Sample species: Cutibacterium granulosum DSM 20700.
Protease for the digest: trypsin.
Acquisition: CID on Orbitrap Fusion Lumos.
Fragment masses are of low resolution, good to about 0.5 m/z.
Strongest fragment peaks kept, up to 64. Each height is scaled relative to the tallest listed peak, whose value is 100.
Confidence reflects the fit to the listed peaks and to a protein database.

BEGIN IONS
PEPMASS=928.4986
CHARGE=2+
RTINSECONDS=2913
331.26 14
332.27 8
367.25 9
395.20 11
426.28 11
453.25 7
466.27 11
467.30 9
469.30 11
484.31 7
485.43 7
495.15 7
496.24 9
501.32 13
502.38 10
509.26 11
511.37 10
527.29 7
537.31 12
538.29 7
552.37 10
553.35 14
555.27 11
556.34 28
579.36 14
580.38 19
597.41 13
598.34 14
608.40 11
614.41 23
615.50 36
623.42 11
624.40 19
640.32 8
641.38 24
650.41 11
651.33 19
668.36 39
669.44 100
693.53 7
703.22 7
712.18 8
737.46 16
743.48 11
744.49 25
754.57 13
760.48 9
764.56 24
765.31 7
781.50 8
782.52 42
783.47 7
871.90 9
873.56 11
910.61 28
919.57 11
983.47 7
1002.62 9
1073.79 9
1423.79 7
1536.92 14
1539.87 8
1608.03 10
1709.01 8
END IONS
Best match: PEQASQAAAELGTSVVAVK
Confidence in the match: confident, 99%
Monoisotopic mass: 1854.9687 Da
Precursor mass error: +7.5 ppm
Matched intensity: 23%
Backbone bonds with an ion: 9 of 18
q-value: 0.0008
Observed mass: 1854.983 Da
Order not shown by the fragments: P1-A4, S5-Q6, T13-V16, A17-K19
Peaks accounted for: b4 (426.28) | a5 (485.43) | b5-H2O (495.15) | b5-NH3 (496.24) | y11++ (537.31) | y13++ (608.40) | b6-H2O (623.42) | b6-NH3 (624.40) | b6 (641.38) | y7 (703.22) | b7 (712.18) | y8-NH3 (743.48) | y8 (760.48) | b8-H2O (765.31) | y9 (873.56) | prec-H2O++ (919.57) | b10 (983.47) | y10 (1002.62) | y11 (1073.79) | b15-NH3 (1423.79) | b16 (1539.87)